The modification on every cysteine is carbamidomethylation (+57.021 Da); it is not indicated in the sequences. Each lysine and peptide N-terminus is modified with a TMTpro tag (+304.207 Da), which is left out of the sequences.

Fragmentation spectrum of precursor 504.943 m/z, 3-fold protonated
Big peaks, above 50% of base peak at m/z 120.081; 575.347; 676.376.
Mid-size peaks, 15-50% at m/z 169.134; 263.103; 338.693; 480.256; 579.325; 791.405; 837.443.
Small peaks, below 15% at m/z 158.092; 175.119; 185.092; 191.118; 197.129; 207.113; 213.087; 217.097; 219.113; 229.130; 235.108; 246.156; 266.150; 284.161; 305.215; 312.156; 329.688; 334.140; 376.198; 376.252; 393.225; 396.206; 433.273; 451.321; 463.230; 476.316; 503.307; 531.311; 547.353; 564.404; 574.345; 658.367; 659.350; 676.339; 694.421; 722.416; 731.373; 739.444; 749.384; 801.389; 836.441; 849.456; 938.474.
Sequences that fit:
1) AGAAFDPVSFAR (confidence 99%)
Formula: C63[13C]7H106N16[15N]2O19 | Calculated mass: 1511.8057 Da | Share of listed intensity explained: 96% | Bond coverage: 10 of 11 | From protein: Synaptogyrin-3 (Syngr3, Q8R191) | Location: 11-22 | Organism: Mus musculus | Measured neutral mass: 1511.807 Da
Fragment annotation:
ion	m/z
immonium F	120.08
y(1)-NH3	158.09
int(PV-CO)	169.13
y(1)	175.12
int(DP-CO)	185.09
int(AF-CO)	191.12
int(PV)	197.13
int(SF-CO)	207.11
int(DP)	213.09
int(SF-H2O)	217.10
int(AF)	219.11
y(2)-NH3	229.13
int(SF)	235.11
y(2)	246.16
int(FD)	263.10
int(PVS-H2O)	266.15
int(PVS)	284.16
intact tag	305.22
int(DPV)	312.16
y(6)-H2O 2+	329.69
int(AFD)	334.14
y(6) 2+	338.69
y(3)-NH3	376.20
b(1)	376.25
y(3)	393.23
y(7) 2+	396.21
b(2)	433.27
y(4)-NH3	463.23
a(3)	476.32
y(4)	480.26
a(4)	547.35
b(4)	575.35
y(5)	579.33
y(6)-H2O	658.37
y(6)-NH3	659.35
y(6)	676.38
a(5)	694.42
b(5)	722.42
y(7)	791.41
b(6)	837.44
y(8)	938.47

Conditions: This sample is of Mus musculus origin. Conditions of this sample: extract: streptavidin-enriched biotinylated proteins; fraction: fraction 8. The peptides result from digestion with trypsin. The technique used to fragment the peptides was HCD.